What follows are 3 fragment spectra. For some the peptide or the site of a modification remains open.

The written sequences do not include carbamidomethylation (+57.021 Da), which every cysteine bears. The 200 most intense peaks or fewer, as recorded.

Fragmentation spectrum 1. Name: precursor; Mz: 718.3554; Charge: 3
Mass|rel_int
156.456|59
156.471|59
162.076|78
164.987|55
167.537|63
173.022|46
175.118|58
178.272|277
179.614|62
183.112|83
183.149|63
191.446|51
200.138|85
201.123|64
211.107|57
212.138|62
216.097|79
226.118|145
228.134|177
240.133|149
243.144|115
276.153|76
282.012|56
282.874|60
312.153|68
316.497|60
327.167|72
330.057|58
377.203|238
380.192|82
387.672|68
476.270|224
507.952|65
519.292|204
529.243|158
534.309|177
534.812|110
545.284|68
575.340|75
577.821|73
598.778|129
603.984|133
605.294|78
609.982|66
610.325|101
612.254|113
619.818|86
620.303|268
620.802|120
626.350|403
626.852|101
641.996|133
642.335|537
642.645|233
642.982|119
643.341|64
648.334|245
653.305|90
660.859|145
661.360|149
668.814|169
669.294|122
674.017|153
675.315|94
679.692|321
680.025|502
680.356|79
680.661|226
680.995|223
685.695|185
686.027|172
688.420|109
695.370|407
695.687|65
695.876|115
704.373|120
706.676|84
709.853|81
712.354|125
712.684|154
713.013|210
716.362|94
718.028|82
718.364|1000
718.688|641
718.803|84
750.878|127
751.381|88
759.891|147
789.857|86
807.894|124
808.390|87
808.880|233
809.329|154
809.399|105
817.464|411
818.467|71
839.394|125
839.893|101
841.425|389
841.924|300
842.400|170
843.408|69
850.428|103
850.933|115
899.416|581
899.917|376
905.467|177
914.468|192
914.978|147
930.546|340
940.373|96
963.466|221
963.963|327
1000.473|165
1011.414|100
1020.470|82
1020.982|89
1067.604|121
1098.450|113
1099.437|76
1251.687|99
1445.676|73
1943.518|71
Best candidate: INKYESS[Phospho]PSHIELVVTEK
Conf.: 98%
Mods: phosphorylation on S7 | Calculated monoisotopic mass: 2152.0453 Da | Bonds covered: 16 of 17 | Observed mass: 2152.044 Da | Stretches of unproven order: E17-K18
Peak labels: 183.112 int. VT-H2O; 200.138 a2; 201.123 int. VT; 211.107 b2-NH3; 228.134 b2; 243.144 int. NK; 276.153 y2; 377.203 y3; 380.192 int. HIE; 476.270 y4; 519.292 b4; 534.309 y9(2+); 534.812 y9(2+) iso1; 575.340 y5; 577.821 y10(2+); 612.254 b10(2+); 619.818 b11-H3PO4(2+); 626.350 y11(2+); 626.852 y11(2+) iso1; 642.645 y16(3+); 642.982 y16(3+) iso1; 648.334 b5; 660.859 y12-H3PO4(2+); 661.360 y12-H3PO4(2+) iso1; 680.661 y17(3+); 680.995 y17(3+) iso1; 685.695 prec-H3PO4(3+); 686.027 prec-H3PO4(3+) iso1; 688.420 y6; 704.373 y13-H3PO4(2+); 709.853 y12(2+); 712.354 prec-H2O(3+); 712.684 prec-H2O(3+) iso1; 713.013 prec-H2O(3+) iso2; 718.364 prec(3+); 718.688 prec(3+) iso1; 789.857 b13(2+); 808.880 y14-H2O(2+); 817.464 y7; 818.467 y7 iso1; 839.394 b14(2+); 839.893 b14(2+) iso1; 850.428 y15-H3PO4(2+); 850.933 y15-H3PO4(2+) iso1; 899.416 y15(2+); 899.917 y15(2+) iso1; 914.468 y16-H3PO4(2+); 914.978 y16-H3PO4(2+) iso1; 930.546 y8; 963.466 y16(2+); 963.963 y16(2+) iso1; 1020.470 y17(2+); 1020.982 y17(2+) iso1; 1067.604 y9; 1251.687 y11

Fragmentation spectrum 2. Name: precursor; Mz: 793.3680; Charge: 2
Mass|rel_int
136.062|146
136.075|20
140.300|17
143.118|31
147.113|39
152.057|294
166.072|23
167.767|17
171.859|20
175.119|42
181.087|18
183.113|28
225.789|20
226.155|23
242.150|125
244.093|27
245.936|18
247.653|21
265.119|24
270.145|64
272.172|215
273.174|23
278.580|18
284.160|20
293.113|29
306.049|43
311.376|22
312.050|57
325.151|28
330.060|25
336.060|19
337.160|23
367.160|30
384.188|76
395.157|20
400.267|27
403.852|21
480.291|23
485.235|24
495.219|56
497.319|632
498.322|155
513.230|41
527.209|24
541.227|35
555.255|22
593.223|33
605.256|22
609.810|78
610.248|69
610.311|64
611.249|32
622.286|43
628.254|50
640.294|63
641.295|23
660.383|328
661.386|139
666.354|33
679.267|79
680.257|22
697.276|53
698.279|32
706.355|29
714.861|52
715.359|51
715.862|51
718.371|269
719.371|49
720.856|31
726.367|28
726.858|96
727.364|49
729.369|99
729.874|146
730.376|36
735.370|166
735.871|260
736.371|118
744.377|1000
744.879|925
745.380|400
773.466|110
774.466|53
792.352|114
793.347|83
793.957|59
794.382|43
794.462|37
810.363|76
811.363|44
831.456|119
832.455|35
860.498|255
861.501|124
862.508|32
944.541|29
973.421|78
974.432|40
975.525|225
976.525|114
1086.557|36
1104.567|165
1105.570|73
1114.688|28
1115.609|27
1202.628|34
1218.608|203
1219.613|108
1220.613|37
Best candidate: S[Phospho]SLNEDSLYPKPR
Conf.: 65%
Alternatives: SS[Phospho]LNEDSLYPKPR (35%)
Observed mass: 1584.721 Da
Peak labels for the leading candidate: 136.075 immonium Y; 175.119 y1; 226.155 int. PK; 244.093 int. NE; 270.145 b3-H3PO4; 272.172 y2; 273.174 y2 iso1; 384.188 b4-H3PO4; 400.267 y3; 480.291 y4-NH3; 497.319 y4; 498.322 y4 iso1; 513.230 b5-H3PO4; 609.810 y10(2+); 610.311 y10(2+) iso1; 628.254 b6-H3PO4; 660.383 y5; 661.386 y5 iso1; 666.354 y11(2+); 744.377 prec-H3PO4(2+); 744.879 prec-H3PO4(2+) iso1; 745.380 prec-H3PO4(2+) iso2; 773.466 y6; 774.466 y6 iso1; 860.498 y7; 861.501 y7 iso1; 862.508 y7 iso2; 975.525 y8; 976.525 y8 iso1; 1086.557 y9-H2O; 1104.567 y9; 1105.570 y9 iso1; 1218.608 y10; 1219.613 y10 iso1; 1220.613 y10 iso2

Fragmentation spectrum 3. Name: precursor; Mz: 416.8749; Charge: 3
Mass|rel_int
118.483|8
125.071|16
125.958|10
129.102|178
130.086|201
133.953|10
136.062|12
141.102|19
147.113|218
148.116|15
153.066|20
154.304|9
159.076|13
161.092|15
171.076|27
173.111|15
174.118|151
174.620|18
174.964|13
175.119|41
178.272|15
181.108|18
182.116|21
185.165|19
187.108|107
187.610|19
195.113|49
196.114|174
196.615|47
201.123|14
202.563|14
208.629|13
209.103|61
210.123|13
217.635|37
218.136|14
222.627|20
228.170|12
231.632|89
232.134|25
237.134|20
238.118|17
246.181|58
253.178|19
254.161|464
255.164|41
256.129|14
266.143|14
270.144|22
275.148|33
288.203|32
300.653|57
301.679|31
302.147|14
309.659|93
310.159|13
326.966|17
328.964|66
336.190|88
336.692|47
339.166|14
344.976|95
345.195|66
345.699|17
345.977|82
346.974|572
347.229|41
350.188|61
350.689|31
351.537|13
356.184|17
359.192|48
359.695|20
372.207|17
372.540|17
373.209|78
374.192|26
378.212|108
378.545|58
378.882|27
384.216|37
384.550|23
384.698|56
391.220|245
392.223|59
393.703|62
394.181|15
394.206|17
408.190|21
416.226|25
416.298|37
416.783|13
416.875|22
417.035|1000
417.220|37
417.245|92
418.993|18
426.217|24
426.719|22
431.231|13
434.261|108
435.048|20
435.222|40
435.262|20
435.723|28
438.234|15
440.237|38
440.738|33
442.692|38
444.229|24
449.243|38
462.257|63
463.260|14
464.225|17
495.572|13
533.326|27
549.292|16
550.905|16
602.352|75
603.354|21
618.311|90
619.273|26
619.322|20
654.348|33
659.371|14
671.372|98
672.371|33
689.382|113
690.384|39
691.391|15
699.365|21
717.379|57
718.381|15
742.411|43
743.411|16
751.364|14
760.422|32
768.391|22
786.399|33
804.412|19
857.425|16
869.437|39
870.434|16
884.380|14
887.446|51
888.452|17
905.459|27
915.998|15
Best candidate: RPHASS[Phospho]VSTVK
Conf.: 98%
Mods: phosphorylation on S6 | Calculated monoisotopic mass: 1247.6024 Da | Bonds covered: 9 of 10 | Observed mass: 1247.603 Da | Stretches of unproven order: R1-P2
Peak labels: 129.102 y1-H2O; 130.086 y1-NH3; 147.113 y1; 148.116 y1 iso1; 159.076 int. AS; 174.118 y3(2+); 174.620 y3(2+) iso1; 181.108 int. HA-CO; 187.108 b3-H2O(2+); 187.610 b3-H2O(2+) iso1; 196.114 b3(2+); 196.615 b3(2+) iso1; 201.123 int. TV; 208.629 y4-H2O(2+); 209.103 int. HA; 217.635 y4(2+); 218.136 y4(2+) iso1; 222.627 b4-H2O(2+); 228.170 y2-H2O; 231.632 b4(2+); 232.134 b4(2+) iso1; 237.134 b2-NH3; 246.181 y2; 254.161 b2; 255.164 b2 iso1; 266.143 b5-H2O(2+); 275.148 b5(2+); 301.679 y6-H3PO4(2+); 309.659 b6-H3PO4(2+); 310.159 b6-H3PO4(2+) iso1; 345.195 y7-H3PO4(2+); 345.699 y7-H3PO4(2+) iso1; 347.229 y3; 359.192 b7-H3PO4(2+); 359.695 b7-H3PO4(2+) iso1; 373.209 b3-H2O; 374.192 b3-NH3; 384.216 prec-H3PO4(3+); 384.550 prec-H3PO4(3+) iso1; 391.220 b3; 392.223 b3 iso1; 394.181 y7(2+); 416.875 prec(3+); 434.261 y4; 435.262 y4 iso1; 442.692 b8-H2O(2+); 449.243 y9-H3PO4(2+); 462.257 b4; 463.260 b4 iso1; 533.326 y5; 549.292 b5; 602.352 y6-H3PO4; 603.354 y6-H3PO4 iso1; 618.311 b6-H3PO4; 619.322 b6-H3PO4 iso1; 689.382 y7-H3PO4; 690.384 y7-H3PO4 iso1; 691.391 y7-H3PO4 iso2; 717.379 b7-H3PO4; 718.381 b7-H3PO4 iso1; 760.422 y8-H3PO4; 804.412 b8-H3PO4; 884.380 b8-H2O; 905.459 b9-H3PO4

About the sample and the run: Species listed for the study: Saccharomyces cerevisiae and Homo sapiens. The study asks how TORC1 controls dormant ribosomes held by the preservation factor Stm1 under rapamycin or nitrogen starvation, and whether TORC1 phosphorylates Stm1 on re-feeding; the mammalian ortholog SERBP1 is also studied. Instrument: Orbitrap Fusion Lumos.